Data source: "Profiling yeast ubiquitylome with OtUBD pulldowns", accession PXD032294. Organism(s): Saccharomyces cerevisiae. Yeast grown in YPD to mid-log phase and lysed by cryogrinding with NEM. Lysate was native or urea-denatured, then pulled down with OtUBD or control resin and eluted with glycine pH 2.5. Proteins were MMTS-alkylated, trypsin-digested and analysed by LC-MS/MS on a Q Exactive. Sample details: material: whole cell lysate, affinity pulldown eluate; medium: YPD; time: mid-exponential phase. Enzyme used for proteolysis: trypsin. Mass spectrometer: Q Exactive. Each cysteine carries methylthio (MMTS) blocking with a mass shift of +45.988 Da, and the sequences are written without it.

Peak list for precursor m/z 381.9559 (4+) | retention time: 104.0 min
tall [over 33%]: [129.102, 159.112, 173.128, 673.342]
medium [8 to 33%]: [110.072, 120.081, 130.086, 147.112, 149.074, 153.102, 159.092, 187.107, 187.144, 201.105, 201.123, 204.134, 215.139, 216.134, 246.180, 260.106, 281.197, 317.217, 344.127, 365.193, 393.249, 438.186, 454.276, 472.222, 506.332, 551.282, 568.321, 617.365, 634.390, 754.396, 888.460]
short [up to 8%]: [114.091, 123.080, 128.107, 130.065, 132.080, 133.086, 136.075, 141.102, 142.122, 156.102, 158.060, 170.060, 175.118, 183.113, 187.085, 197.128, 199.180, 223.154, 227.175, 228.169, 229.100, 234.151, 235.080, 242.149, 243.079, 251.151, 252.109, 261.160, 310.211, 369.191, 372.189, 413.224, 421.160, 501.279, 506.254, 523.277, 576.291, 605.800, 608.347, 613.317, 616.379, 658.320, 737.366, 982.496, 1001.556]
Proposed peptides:
1. SVKPMDIWNHIGK, very high
Modified residues: none
Formula: C69H109N19O18S
Calculated mass: 1523.7919 Da
Precursor error: +1.7 ppm
Intensity explained: 45%
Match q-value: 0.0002
Order not shown by the fragments: S1-V2, P4-M5
Peak identities: 147.112 is y1+ +K | 204.134 is y2+ +G | 317.217 is y3+ +I | 159.112 is y3++ | 454.276 is y4+ +H | 568.321 is y5+ +N | 754.396 is y6+ +W | 982.496 is y8+ +DI | 605.800 is y10++ +PM | 187.107 is b2+ +SV | 658.320 is b6+ | 129.102 is y1-H2O+ | 130.086 is y1-NH3+ | 737.366 is y6-NH3+ | 369.191 is y6-NH3++ | 344.127 is internal PMD | 365.193 is internal NHI | 438.186 is internal WNH | 472.222 is internal KPMD | 110.072 is Imm-H | 159.092 is Imm-W